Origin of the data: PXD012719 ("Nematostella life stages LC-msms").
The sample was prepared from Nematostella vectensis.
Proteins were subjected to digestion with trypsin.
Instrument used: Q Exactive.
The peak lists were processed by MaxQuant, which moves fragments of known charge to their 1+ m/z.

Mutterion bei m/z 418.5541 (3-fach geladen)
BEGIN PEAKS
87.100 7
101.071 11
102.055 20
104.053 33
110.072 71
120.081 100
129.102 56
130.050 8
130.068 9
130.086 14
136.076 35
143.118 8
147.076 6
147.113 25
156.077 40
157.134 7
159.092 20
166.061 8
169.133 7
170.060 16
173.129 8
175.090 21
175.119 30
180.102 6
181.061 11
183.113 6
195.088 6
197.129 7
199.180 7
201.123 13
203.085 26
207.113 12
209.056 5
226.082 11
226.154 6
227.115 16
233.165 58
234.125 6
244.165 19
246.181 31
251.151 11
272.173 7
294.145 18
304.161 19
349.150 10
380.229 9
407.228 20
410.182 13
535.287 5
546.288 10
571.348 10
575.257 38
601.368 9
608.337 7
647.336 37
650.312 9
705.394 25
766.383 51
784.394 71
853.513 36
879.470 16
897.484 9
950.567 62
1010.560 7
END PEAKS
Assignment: ENLIHTEIER
Estimated confidence: 0.99
Alternative assignments: -
Chemical formula: C53H88N16O19
Calculated mass: 1252.6412 Da
Precursor error: -0.6 ppm
Intensity explained: 27%
Cleavages seen: 7 of 9
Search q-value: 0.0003
From protein: Isoleucine--tRNA ligase, cytoplasmic (NEMVEDRAFT_v1g168885, A7SCA3)
Location: 798-807
Order not shown by the fragments: E1-N2, E7-I8
Ion assignments:
175.119: y1
304.161: y2
546.288: y4
647.336: y5
784.394: y6
897.484: y7
1010.560: y8
766.383: y6-H2O
879.470: y7-H2O
226.082: b2-H2O
102.055: a1
110.072: imm(H)